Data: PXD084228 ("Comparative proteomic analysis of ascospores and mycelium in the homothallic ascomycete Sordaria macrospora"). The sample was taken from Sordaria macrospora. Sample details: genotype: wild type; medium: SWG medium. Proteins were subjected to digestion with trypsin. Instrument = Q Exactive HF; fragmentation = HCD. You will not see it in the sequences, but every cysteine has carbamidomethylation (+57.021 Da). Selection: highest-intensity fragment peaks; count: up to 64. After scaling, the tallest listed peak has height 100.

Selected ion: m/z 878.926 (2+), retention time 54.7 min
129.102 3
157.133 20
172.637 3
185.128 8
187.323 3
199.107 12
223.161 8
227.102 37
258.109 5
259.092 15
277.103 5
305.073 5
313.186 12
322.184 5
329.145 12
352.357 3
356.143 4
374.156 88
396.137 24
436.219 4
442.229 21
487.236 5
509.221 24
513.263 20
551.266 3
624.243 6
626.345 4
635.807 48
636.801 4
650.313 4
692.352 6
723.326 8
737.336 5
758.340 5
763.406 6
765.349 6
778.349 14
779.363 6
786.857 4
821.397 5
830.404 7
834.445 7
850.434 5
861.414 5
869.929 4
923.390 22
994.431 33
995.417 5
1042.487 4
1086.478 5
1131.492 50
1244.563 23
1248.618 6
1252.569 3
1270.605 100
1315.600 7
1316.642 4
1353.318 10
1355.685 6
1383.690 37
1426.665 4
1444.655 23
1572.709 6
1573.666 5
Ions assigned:
a2 157.133
b2 185.128
internal PE-CO 199.107
internal PE 227.102
internal QE 258.109
y2-H2O 259.092
y2 277.103
b3 313.186
internal AIH 322.184
internal QEA 329.145
y3-H2O 356.143
y3 374.156
b4 442.229
y4 487.236
b5 513.263
y5 624.243
b6 626.345
b12^2 635.807
b13^2 692.352
y6 737.336
b7 763.406
y14-NH3^2 778.349
y14^2 786.857
b8 834.445
precursor-H2O^2 869.929
y8 923.390
y9 994.431
y10 1131.492
y11 1244.563
b12-H2O 1252.569
b12 1270.605
y12 1315.600
a13 1355.685
b13 1383.690
y13-H2O 1426.665
y13 1444.655
y14 1572.709
Putative peptide: AIQEAIHAGEIDIPEE, carrying a sodium ion in place of a proton (+21.982 Da) at an undetermined site
Conf.: good, 90%
Other possibilities: none in contention
Species: Sordaria macrospora | Observed mass: 1755.837 Da